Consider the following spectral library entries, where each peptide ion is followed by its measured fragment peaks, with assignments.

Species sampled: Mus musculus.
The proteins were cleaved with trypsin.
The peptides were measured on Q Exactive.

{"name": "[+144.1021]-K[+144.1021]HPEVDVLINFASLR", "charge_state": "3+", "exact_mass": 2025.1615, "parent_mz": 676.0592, "mz": [102.055,110.071,120.081,136.076,145.108,158.092,159.092,163.118,175.119,199.108,201.123,216.146,227.103,258.193,262.118,271.177,291.215,362.252,376.737,388.268,390.734,392.263,404.298,417.307,426.272,440.269,441.197,445.289,446.273,472.288,488.752,496.779,497.282,497.782,498.243,509.782,518.233,526.370,529.318,533.318,547.317,554.366,577.277,593.344,597.312,603.857,622.282,690.357,700.405,703.351,707.384,735.373,744.382,757.495,816.440,820.469,829.445,933.554,994.558,1032.621,1058.622,1147.648,1205.691,1246.717], "RelativeIntensity": [49,229,190,240,162,58,137,97,277,82,49,45,158,47,43,43,287,56,141,57,312,82,47,48,47,80,118,68,56,73,130,87,108,1000,56,45,54,62,50,76,197,161,110,102,91,49,53,57,51,82,320,56,102,47,55,293,112,173,95,106,78,112,138,62], "assignment": ["immonium E","immonium H","immonium F","","intact tag","y1-NH3","","","y1","int PE-CO","int SL","","int PE","","int NF","y2-NH3","","","","","b4(2+)","","","b1","","b5(2+)","int PEVD","","y4","","","","","b6(2+)","","","","a2","","","b7(2+)","b2","","y5","","b8(2+)","","y6-NH3","","","y6","","","","","y7","","y8","b6","y9","","y10","","y11"]}
ID confidence: 0.99

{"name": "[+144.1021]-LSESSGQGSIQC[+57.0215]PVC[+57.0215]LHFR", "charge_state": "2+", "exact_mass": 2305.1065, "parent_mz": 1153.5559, "mz": [110.071,145.108,175.119,226.118,230.198,251.149,257.139,258.193,273.167,285.134,291.216,305.161,322.187,327.215,345.225,357.158,399.213,411.181,442.219,446.273,456.257,459.246,468.189,470.243,474.268,517.189,533.306,543.290,561.300,572.330,579.308,607.301,612.311,620.334,630.323,644.432,648.332,687.344,705.354,715.337,722.379,732.361,767.335,805.420,831.430,833.413,890.433,911.454,928.482,942.432,949.471,959.454,977.467,1071.486,1072.541,1088.512,1090.535,1199.547,1216.573,1329.655,1416.687,1473.707,1658.784,1663.922], "RelativeIntensity": [218,864,431,81,360,115,97,602,80,222,76,147,335,75,248,403,100,195,426,479,177,521,76,108,1000,86,127,395,520,311,114,176,201,108,279,98,238,239,252,158,334,387,73,132,76,469,269,206,869,74,142,338,215,73,114,449,117,144,327,206,118,288,134,113], "assignment": ["immonium H","intact tag","y1","","a1","int LH","int HF-CO","b1","","int HF","","y2-NH3","y2","b2-H2O","b2","int C[+57.0215]PV","","int C[+57.0215]LH","y3-NH3","a3","b3-H2O","y3","","int PVC[+57.0215]L","b3","int C[+57.0215]PVC[+57.0215]","a4","b4-H2O","b4","y4","","int PVC[+57.0215]LH","","a5","b5-H2O","","b5","b6-H2O","b6","y5-NH3","","y5","","a7","y6","b7","b8","y7-NH3","y7","","a9","b9-H2O","b9","y8-NH3","b10-H2O","y8","","y9-NH3","y9","y10","y11","y12","y14",""]}
ID confidence: 0.99

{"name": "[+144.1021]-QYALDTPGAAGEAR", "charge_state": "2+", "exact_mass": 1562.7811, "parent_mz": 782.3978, "mz": [110.071,120.081,136.076,138.055,145.108,155.082,158.092,175.111,175.119,188.150,215.304,226.119,231.112,245.175,246.156,255.145,260.136,269.161,273.168,284.528,291.215,297.156,308.173,312.166,312.706,313.197,401.228,408.237,448.215,452.143,464.334,470.247,477.265,486.315,488.254,492.327,501.287,507.268,510.340,513.314,515.289,583.330,585.276,607.508,628.377,629.338,642.295,711.341,728.367,735.379,764.332,765.392,773.335,785.390,829.416,874.389,944.446,1003.427,1112.181,1128.553,1291.619,1402.657,1419.681,1570.144], "RelativeIntensity": [231,68,189,68,435,74,139,96,1000,74,83,121,159,85,509,100,78,74,339,98,290,117,137,111,81,224,147,102,227,265,206,162,94,98,101,100,96,271,636,254,270,140,105,95,97,98,206,96,258,148,125,264,212,316,635,119,192,118,99,115,214,170,235,91], "assignment": ["","","immonium Y","","intact tag","","y1-NH3","","y1","","","int PGA","","a1","y2","","","","b1","","","int PGAA","","","","","","a2","","","","","","","","","","b3","","","","","","","","","","y8-NH3","y8","b5","","","","","y9","","y10","","","","y13","","",""]}
ID confidence: 0.99